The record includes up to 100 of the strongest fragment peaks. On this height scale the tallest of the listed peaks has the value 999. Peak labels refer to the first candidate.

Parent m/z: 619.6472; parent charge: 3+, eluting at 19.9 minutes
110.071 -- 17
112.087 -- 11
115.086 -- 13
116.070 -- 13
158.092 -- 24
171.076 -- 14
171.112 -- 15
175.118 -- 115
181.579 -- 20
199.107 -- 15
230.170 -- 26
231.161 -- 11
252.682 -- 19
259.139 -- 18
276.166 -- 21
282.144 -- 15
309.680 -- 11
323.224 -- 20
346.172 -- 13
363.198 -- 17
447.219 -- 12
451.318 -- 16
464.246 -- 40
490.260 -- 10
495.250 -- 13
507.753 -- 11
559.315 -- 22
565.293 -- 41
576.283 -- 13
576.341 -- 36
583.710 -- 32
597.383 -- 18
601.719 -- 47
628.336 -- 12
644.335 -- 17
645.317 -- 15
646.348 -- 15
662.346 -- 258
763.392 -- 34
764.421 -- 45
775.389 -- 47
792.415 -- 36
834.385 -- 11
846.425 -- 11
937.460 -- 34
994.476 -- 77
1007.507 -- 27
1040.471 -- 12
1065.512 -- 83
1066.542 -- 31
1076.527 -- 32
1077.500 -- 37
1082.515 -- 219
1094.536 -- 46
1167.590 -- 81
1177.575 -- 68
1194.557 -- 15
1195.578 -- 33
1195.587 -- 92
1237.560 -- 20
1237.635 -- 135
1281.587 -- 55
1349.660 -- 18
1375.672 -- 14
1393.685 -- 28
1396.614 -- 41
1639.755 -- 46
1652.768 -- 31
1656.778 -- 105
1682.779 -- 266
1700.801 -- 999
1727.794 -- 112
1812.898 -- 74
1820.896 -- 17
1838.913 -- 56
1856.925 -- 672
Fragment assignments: 175.118 = y1+ | 276.166 = y2+ | 363.198 = y3+ | 464.246 = y4+ | 565.293 = y5+ | 662.346 = y6+ | 763.392 = y7+ | 937.460 = y9+ | 994.476 = y10+ | 1065.512 = y11+ | 1194.557 = y12+ | 1281.587 = y13+ | 1396.614 = y14+ | 231.161 = b1++ | 576.341 = b2+ | 792.415 = b4+ | 1007.507 = b7+ | 1094.536 = b8+ | 1195.587 = b9+ | 1393.685 = b11+ | 158.092 = y1-NH3+ | 259.139 = y2-NH3+ | 346.172 = y3-NH3+ | 447.219 = y4-NH3+ | 644.335 = y6-H2O+ | 645.317 = y6-NH3+ | 559.315 = b2-NH3+ | 646.348 = b3-NH3+ | 775.389 = b4-NH3+ | 846.425 = b5-NH3+ | 495.250 = b7-H2O++ | 1076.527 = b8-H2O+ | 1177.575 = b9-H2O+ | 1375.672 = b11-H2O+ | 764.421 = a4+ | 1066.542 = a8+ | 1167.590 = a9+ | 1856.925 = p+ | 112.087 = Imm-R-NH3
Call: (+304.21)-RDSEAGSSTPTTSTR (confident, 99%)
Formula: C67[13C]7H126N22[15N]2O31; Calculated monoisotopic mass: 1855.9196 Da; Matched intensity: 47%; Species: Mus musculus; Precursor neutral mass: 1855.920 Da

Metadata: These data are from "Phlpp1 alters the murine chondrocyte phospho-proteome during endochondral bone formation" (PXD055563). In terms of species, the sample is from Mus musculus. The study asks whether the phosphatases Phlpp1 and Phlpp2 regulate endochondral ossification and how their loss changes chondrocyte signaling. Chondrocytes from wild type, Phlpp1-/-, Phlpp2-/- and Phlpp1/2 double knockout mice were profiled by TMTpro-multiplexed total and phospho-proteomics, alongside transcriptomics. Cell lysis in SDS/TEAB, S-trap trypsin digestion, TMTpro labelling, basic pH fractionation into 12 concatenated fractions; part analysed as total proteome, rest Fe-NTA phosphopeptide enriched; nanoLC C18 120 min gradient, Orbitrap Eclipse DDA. The sample: material: chondrocytes; extract: total protein (unenriched); fraction: 10. Proteolysis was carried out with trypsin.